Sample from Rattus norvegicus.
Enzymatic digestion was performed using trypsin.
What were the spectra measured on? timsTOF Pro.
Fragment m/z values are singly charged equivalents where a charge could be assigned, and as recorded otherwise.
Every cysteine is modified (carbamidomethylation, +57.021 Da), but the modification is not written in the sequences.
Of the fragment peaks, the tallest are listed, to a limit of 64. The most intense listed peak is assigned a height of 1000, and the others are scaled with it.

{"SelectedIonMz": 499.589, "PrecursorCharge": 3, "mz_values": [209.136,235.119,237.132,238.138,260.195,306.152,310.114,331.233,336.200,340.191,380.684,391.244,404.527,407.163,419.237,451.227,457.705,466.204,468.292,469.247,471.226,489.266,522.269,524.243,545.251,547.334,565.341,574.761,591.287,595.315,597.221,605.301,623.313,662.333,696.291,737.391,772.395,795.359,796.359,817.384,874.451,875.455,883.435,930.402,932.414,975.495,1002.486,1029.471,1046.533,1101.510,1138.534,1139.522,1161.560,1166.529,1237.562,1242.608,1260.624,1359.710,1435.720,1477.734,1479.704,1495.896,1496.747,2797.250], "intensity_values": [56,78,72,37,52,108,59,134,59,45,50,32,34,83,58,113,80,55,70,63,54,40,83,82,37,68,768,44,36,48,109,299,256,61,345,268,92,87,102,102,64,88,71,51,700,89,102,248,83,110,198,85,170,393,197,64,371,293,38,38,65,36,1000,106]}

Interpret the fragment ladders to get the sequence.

The neutral mass calculated from the precursor m/z 499.589 and charge 3+ is 1495.745 Da.

Reading the y ions from the C-terminus, with water plus a proton (19.018) as the start:
y2 260.195: +241.177 = possibly K + L/I
y3 331.233: +71.038 = A
y4 468.292: +137.059 = H
y5 565.341: +97.049 = P
y7 737.391: +172.050 = possibly D + G
y8 874.451: +137.060 = H
y9 975.495: +101.044 = T
y10 1046.533: +71.038 = A
y11 1161.560: +115.027 = D
y12 1260.624: +99.064 = V
y13 1359.710: +99.086 = V
Going from the last y ion to the whole peptide (MH+): 137.04 = H

From the N-terminus, the b series, with one proton (1.007) as its origin:
b2 237.132: +236.125 = possibly H + V
b3 336.200: +99.068 = V
b4 451.227: +115.027 = D
b5 522.269: +71.042 = A
b6 623.313: +101.044 = T
b8 817.384: +194.071 = possibly G + H
b9 932.414: +115.030 = D
b10 1029.471: +97.057 = P
b11 1166.529: +137.058 = H
b12 1237.562: +71.033 = A
From the last b ion up to MH+ less water: 241.18 = possibly K + L/I

Between the cleavages of b 817.384 and y 737.391, by the precursor mass: 57.02 = G

Putting the steps together: HVVDATHGDPHA[241.177 Da]. This is not a full sequence.

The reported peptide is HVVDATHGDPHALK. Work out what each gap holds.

241.177: LK, 241.179 by calculation
Whole peptide: calculated 1495.753 Da, measured 1495.745.

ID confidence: high, 99%
Peak assignments: 209.136 is a2 | 235.119 is internal PH | 237.132 is b2 | 260.195 is y2 | 306.152 is internal PHA | 310.114 is internal HGD | 331.233 is y3 | 336.200 is b3 | 380.684 is b7(2+) | 407.163 is internal HGDP | 419.237 is internal PHAL | 451.227 is b4 | 457.705 is b9-H2O(2+) | 468.292 is y4 | 522.269 is b5 | 565.341 is y5 | 574.761 is b11-H2O(2+) | 595.315 is a6 | 605.301 is b6-H2O | 623.313 is b6 | 737.391 is y7 | 817.384 is b8 | 874.451 is y8 | 932.414 is b9 | 975.495 is y9 | 1029.471 is b10 | 1046.533 is y10 | 1138.534 is a11 | 1161.560 is y11 | 1166.529 is b11 | 1237.562 is b12 | 1242.608 is y12-H2O | 1260.624 is y12 | 1359.710 is y13 | 1496.747 is p